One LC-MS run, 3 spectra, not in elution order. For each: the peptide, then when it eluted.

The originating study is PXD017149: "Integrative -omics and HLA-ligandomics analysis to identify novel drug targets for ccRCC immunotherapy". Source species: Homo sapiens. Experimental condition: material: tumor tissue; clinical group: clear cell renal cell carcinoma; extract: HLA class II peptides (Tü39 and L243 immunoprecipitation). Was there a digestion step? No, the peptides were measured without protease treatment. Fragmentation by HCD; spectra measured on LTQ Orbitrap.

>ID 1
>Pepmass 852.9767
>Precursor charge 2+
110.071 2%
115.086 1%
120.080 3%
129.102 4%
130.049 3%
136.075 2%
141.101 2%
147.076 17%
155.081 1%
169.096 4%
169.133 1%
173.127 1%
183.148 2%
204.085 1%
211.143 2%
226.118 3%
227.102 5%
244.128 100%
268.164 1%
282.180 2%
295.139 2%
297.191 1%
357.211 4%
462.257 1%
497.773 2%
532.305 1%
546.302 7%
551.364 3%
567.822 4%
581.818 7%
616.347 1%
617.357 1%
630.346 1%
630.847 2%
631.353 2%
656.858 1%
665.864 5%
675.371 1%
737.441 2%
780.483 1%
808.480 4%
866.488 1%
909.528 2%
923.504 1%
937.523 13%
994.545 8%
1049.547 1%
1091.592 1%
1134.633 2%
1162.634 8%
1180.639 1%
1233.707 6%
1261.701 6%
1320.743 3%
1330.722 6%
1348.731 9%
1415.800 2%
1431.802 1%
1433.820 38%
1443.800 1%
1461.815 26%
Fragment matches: 147.076: y1 +Q | 244.128: y2 +P | 357.211: y3 +L | 169.096: b2 +AP | 282.180: b3 +L | 551.364: b5 +LR | 737.441: b6 +W | 808.480: b7 +A | 937.523: b8 +E | 994.545: b9 +G | 497.773: b9^2+ | 1091.592: b10 +P | 546.302: b10^2+ | 1162.634: b11 +A | 581.818: b11^2+ | 1261.701: b12 +V | 631.353: b12^2+ | 1348.731: b13 +S | 1461.815: b14 +L | 130.049: y1-NH3 | 226.118: y2-H2O | 227.102: y2-NH3 | 1330.722: b13-H2O | 665.864: b13-H2O^2+ | 1443.800: b14-H2O | 141.101: a2 | 780.483: a7 | 909.528: a8 | 1134.633: a11 | 1233.707: a12 | 1320.743: a13 | 1433.820: a14 | 155.081: int(GP) | 183.148: int(PL-CO) | 211.143: int(PL) | 268.164: int(PAV)
Proposed sequence: APLLRWAEGPAVSLPQ (0.99)
RT (min): 79.7

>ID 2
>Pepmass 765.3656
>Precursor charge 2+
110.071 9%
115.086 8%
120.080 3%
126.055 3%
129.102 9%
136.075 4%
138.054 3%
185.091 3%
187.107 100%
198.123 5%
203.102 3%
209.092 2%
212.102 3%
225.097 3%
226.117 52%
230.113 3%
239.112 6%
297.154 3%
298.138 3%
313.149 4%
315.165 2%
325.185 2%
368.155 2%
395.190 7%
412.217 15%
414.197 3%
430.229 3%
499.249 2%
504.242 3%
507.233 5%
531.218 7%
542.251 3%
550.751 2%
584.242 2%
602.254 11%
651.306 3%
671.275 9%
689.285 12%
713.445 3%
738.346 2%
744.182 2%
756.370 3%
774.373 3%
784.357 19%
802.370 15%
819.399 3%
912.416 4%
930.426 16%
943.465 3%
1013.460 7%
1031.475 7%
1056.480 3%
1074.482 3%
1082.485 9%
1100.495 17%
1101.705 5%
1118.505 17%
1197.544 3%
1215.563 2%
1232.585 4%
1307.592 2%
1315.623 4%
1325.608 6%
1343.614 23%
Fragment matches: 187.107: y2 +PA | 315.165: y3 +Q | 412.217: y4 +P | 499.249: y5 +S | 239.112: b2 +HT | 368.155: b3 +E | 531.218: b4 +Y | 602.254: b5 +A | 689.285: b6 +S | 802.370: b7 +I | 930.426: b8 +Q | 1031.475: b9 +T | 1118.505: b10 +S | 1215.563: b11 +P | 1343.614: b12 +Q | 297.154: y3-H2O | 298.138: y3-NH3 | 395.190: y4-NH3 | 584.242: b5-H2O | 671.275: b6-H2O | 784.357: b7-H2O | 912.416: b8-H2O | 1013.460: b9-H2O | 507.233: b9-H2O^2+ | 1100.495: b10-H2O | 550.751: b10-H2O^2+ | 1197.544: b11-H2O | 1325.608: b12-H2O | 774.373: a7 | 1315.623: a12 | 185.091: int(SP) | 198.123: int(PQ-CO) | 212.102: int(QT-H2O) | 226.117: int(PQ) | 230.113: int(QT) | 313.149: int(SPQ) | 414.197: int(QTSP) | 430.229: int(SIQT) | 110.071: imm H | 136.075: imm Y
Proposed sequence: HTEYASIQTSPQPA (0.99)
RT (min): 42.8

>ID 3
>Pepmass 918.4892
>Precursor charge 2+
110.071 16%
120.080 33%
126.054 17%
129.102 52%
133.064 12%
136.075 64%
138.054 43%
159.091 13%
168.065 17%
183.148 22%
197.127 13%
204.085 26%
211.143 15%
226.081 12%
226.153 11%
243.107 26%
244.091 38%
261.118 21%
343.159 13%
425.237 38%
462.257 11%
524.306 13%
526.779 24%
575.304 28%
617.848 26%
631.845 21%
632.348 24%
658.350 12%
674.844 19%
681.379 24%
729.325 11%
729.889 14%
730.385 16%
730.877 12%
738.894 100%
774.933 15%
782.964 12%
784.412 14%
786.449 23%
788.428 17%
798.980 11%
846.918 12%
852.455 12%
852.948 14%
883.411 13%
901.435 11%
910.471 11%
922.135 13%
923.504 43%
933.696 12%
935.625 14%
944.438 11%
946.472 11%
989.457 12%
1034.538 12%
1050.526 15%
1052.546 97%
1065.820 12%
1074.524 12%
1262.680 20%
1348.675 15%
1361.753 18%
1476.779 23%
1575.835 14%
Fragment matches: 261.118: y2 +QN | 784.412: y7 | 1050.526: y9 +HE | 226.153: b2 +KP | 786.449: b7 | 923.504: b8 +H | 462.257: b8^2+ | 1052.546: b9 +E | 526.779: b9^2+ | 575.304: b10^2+ +P | 1262.680: b11 +L | 631.845: b11^2+ | 1361.753: b12 +V | 681.379: b12^2+ | 1476.779: b13 +D | 738.894: b13^2+ | 1575.835: b14 +V | 788.428: b14^2+ | 852.455: b15^2+ +Q | 243.107: y2-H2O | 244.091: y2-NH3 | 343.159: y3-NH3 | 1034.538: b9-H2O | 729.889: b13-H2O^2+ | 730.385: b13-NH3^2+ | 183.148: int(PL-CO) | 197.127: int(PV) | 211.143: int(PL) | 425.237: int(PLVD) | 524.306: int(PLVDV) | 658.350: int(PVNTFV) | 110.071: imm H | 120.080: imm F | 632.348: b11^2+ iso1
Proposed sequence: KPVNTFVHEPLVDVQN (0.99)
RT (min): 56.4